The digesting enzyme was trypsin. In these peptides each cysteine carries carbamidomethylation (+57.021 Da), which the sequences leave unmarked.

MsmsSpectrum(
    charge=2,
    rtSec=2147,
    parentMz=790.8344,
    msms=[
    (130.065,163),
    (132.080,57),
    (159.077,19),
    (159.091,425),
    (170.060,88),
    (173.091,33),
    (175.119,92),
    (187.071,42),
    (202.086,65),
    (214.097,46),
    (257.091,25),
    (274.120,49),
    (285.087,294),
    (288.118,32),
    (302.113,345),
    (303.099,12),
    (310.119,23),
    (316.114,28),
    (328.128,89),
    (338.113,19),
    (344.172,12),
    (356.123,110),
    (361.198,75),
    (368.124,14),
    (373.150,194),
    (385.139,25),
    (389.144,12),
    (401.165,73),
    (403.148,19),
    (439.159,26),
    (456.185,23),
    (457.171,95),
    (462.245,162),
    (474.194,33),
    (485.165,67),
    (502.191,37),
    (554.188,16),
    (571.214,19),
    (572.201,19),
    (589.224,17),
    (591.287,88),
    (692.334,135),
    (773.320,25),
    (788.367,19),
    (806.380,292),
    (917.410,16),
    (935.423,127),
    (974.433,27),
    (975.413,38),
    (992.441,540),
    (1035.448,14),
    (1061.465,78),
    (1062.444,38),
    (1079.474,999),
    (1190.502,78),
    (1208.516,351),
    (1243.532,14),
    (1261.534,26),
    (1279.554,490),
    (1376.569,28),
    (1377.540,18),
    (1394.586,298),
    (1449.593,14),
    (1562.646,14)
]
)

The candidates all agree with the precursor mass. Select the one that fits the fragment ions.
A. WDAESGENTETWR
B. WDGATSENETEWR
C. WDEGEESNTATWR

Option: A; peptide: WDAESGENTETWR. Matched b and y ions: 16 for A, 6 for B and 6 for C.

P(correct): 0.99
Peak identities:
- int(DA-CO), 159.077
- imm. W, 159.091
- y1, 175.119
- int(DA), 187.071
- a2, 274.120
- int(AES), 288.118
- b2, 302.113
- int(DAE), 316.114
- y2-NH3, 344.172
- y2, 361.198
- b3, 373.150
- int(DAES), 403.148
- y3, 462.245
- a4, 474.194
- b4, 502.191
- b5-H2O, 571.214
- b5, 589.224
- y4, 591.287
- y5, 692.334
- y6-H2O, 788.367
- y6, 806.380
- y7-H2O, 917.410
- y7, 935.423
- y8-H2O, 974.433
- y8-NH3, 975.413
- y8, 992.441
- y9-H2O, 1061.465
- y9-NH3, 1062.444
- y9, 1079.474
- y10-H2O, 1190.502
- y10, 1208.516
- y11-H2O, 1261.534
- y11, 1279.554
- y12-H2O, 1376.569
- y12, 1394.586